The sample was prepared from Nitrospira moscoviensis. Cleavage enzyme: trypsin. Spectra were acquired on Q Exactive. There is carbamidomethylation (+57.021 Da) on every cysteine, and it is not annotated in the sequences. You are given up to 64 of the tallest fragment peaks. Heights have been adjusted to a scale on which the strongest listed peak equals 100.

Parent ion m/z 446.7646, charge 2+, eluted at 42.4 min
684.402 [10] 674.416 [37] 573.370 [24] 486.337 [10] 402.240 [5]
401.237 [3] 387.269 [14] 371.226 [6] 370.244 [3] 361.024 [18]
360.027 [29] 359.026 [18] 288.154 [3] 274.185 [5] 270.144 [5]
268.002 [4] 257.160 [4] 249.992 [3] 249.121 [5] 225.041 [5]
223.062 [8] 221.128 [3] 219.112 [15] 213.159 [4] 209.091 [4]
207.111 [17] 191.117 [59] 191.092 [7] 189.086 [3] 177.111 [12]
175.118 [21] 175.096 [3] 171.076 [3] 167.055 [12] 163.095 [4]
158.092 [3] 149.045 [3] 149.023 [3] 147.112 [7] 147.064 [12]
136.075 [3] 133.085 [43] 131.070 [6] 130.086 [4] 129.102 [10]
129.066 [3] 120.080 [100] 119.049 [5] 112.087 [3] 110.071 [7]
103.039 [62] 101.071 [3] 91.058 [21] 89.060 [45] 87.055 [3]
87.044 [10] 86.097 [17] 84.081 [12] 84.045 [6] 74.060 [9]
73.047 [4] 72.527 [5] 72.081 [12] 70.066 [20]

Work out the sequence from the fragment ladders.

The neutral mass is 891.515 Da for the 2+ precursor at m/z 446.7646.

From the C-terminus, the y series, with water plus one proton (19.018) as its origin:
y1 175.118: +156.100 = R
y2 274.185: +99.067 = V
y3 387.269: +113.084 = L/I
y4 486.337: +99.068 = V
y5 573.370: +87.033 = S
y6 674.416: +101.046 = T
Mass difference, last y ion to MH+: 218.11 = a gap that could be A + F

Together the steps give [218.11]TSVLVR, with each open stretch written as its mass. Any L could be I.

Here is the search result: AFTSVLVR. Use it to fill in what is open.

AF weighs 218.106, for the gap of 218.11.
Whole peptide: calculated 891.518 Da, measured 891.515.

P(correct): 0.99
Identified fragments: 175.118 y1 | 274.185 y2 | 387.269 y3 | 486.337 y4 | 573.370 y5 | 674.416 y6 | 219.112 b2 | 158.092 y1-NH3 | 257.160 y2-NH3 | 370.244 y3-NH3 | 402.240 y7-H2O^2 | 191.117 a2 | 270.144 internal TSV-H2O | 288.154 internal TSV | 401.237 internal TSVL | 72.081 imm V | 74.060 imm T | 86.097 imm L/I | 112.087 imm R-NH3 | 120.080 imm F